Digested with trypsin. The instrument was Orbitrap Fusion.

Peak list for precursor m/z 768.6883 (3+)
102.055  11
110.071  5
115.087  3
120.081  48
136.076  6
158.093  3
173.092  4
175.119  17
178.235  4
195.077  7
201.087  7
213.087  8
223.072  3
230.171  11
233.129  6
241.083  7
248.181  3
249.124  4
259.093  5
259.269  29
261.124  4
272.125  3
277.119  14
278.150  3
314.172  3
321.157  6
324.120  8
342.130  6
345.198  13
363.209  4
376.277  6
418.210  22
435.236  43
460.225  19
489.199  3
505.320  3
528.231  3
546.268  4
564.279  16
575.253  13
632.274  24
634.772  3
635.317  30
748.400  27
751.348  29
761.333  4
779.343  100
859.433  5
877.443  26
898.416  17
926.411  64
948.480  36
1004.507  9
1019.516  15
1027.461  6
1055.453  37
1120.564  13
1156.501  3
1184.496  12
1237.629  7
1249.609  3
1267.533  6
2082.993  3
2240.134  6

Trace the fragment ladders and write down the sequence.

The precursor is at m/z 768.6883, its charge is 3+, and its neutral mass is 2303.043 Da.

y ions read from the C-terminal end; the starting point is water plus a proton (19.018):
y1 175.119: +156.101 = R
y3 435.236: +260.117 = a mass that would fit L/I + M(+15.99), or P + Y
y4 564.279: +129.043 = E
y5 635.317: +71.038 = A
y6 748.400: +113.083 = L/I
y7 877.443: +129.043 = E
y8 948.480: +71.037 = A
y9 1019.516: +71.036 = A
y10 1120.564: +101.048 = T
y11 1249.609: +129.045 = E
Step from the final y ion to the whole peptide (MH+): 1054.44 = a gap of unknown composition

b series, N-terminal residue first, counted from a proton (1.007):
b1 345.198: +344.191 = D with the terminal +229.16
b2 460.225: +115.027 = possibly D
b3 575.253: +115.028 = D
b4 632.274: +57.021 = G
b5 779.343: +147.069 = F
b6 926.411: +147.068 = F
b7 1055.453: +129.042 = E
b8 1184.496: +129.043 = E

The steps fix [TMT6plex]-D[gap 115.027]DGFFEETAAELAE[gap 260.117]R, where a mass stands for residues that they leave open. L = Leu or Ile.

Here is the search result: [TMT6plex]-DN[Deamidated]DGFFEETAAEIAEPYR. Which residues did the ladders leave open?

115.027 Da is N[Deamidated], whose residues add up to 115.027.
260.117 Da is PY, whose residues add up to 260.116.
The whole peptide comes to 2303.043 Da, against 2303.043 measured.

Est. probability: 99%
Labelled peaks: y1 (175.119); y3 (435.236); y4 (564.279); y5 (635.317); y6 (748.400); y7 (877.443); y8 (948.480); y9 (1019.516); y10 (1120.564); y11 (1249.609); b1 (345.198); b2 (460.225); b3 (575.253); b4 (632.274); b5 (779.343); b6 (926.411); b7 (1055.453); b8 (1184.496); y1-17 (158.093); y2-17 (321.157); y3-17 (418.210); y4-18 (546.268); y7-18 (859.433); b5-18 (761.333); b9-18 (1267.533); a5 (751.348); a6 (898.416); a7 (1027.461); a8 (1156.501); internal TA (173.092); internal AE (201.087); internal PY-28 (233.129); internal EE-18 (241.083); internal FE-28 (249.124); internal EE (259.093); internal PY (261.124); internal AAE (272.125); internal FE (277.119); internal AEI (314.172); immonium E (102.055); immonium F (120.081); immonium Y (136.076); whole tag (230.171)